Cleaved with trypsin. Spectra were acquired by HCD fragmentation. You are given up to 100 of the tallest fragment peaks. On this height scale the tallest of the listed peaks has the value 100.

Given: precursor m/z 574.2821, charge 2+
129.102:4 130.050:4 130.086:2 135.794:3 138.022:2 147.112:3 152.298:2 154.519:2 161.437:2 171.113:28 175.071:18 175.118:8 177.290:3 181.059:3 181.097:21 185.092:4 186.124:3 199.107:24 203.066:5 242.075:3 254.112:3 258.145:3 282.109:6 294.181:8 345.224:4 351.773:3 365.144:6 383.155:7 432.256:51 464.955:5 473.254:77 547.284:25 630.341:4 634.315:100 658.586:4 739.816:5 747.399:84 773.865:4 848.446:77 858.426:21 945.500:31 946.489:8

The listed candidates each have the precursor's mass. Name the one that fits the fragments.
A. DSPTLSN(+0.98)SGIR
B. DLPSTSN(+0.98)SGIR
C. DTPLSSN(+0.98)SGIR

Candidate A. How many b and y ions match? 10 for A, 5 for B and 5 for C.

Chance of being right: 0.99
Ion assignments:
171.113  int(GI)
175.071  a_2
175.118  y_1
181.097  int(PT-H2O)
185.092  int(SP)
199.107  int(PT)
203.066  b_2
258.145  int(SGI)
282.109  b_3-H2O
345.224  y_3
383.155  b_4-H2O
432.256  y_4
473.254  y_9 2+
547.284  y_5
634.315  y_6
747.399  y_7
848.446  y_8
945.500  y_9